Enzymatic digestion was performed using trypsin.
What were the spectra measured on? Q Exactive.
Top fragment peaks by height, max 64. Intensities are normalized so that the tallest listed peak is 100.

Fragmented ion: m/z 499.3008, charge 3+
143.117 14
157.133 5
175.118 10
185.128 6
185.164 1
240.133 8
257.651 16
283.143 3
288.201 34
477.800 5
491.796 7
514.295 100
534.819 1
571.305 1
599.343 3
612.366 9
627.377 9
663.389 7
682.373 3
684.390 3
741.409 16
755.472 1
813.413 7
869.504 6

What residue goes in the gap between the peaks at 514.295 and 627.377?
Gap of 113.082 observed, consistent with residue mass 113.084 for leucine or isoleucine (L/I).

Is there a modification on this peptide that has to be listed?
Negative.

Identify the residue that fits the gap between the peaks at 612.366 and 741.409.
The interval measures 129.043 and matches glutamate (E), residue mass 129.043.

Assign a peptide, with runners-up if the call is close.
{"GLKEALEKIPEIR": "high"}

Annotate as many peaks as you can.
143.117: a2, 157.133: internal AL-CO, 175.118: y1, 185.128: internal AL, 257.651: y4^2, 288.201: y2, 491.796: b9^2, 514.295: y4, 534.819: y9^2, 599.343: y10^2, 612.366: b6, 627.377: y5, 663.389: y11^2, 741.409: b7, 755.472: y6, 869.504: b8

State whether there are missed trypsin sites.
2, after K3 and K8.

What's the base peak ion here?
m/z 514.295 is assigned as y4, that is, the last 4 residues (PEIR), charge 1+.

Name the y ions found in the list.
y1, y2, y4, y5, y6, y9, y10 and y11.

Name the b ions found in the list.
b6, b7, b8 and b9.